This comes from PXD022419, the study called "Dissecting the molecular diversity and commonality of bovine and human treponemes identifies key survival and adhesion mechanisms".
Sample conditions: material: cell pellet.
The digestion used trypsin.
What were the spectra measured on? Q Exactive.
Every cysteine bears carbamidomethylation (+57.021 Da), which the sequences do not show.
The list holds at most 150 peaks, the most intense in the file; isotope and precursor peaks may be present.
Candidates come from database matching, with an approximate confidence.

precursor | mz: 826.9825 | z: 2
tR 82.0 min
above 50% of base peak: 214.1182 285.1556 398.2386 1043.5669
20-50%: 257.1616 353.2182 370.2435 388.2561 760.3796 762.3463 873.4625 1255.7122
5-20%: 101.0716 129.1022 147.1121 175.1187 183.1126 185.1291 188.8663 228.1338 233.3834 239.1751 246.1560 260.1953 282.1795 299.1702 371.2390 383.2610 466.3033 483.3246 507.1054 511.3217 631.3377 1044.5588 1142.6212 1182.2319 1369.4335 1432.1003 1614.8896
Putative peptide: GGVAILVGILENEGALK
How sure: 99%
PTMs: none
Chemical formula: C74H129N19O23
Calculated monoisotopic mass: 1651.9509 Da
Explained intensity: 67%
Bonds covered: 11 of 16
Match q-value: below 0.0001
Source protein: Periplasmic binding protein domain-containing protein (HMPREF9195_00919, A0AA87NRE5)
Precursor neutral mass: 1651.950 Da
Residues the ladder does not order: G1-V3, G8-I9, N12-E13, G14-A15
Peak annotations:
- 147.1121: y1+
- 260.1953: y2+
- 388.2561: y4+
- 631.3377: y6+
- 760.3796: y7+
- 873.4625: y8+
- 1043.5669: y10+
- 1255.7122: y12+
- 214.1182: b3+
- 285.1556: b4+
- 398.2386: b5+
- 511.3217: b6+
- 129.1022: y1-H2O+
- 370.2435: y4-H2O+
- 257.1616: a4+
- 483.3246: a6+
- 185.1291: int. AI
- 228.1338: int. GVA
- 383.2610: int. ILVG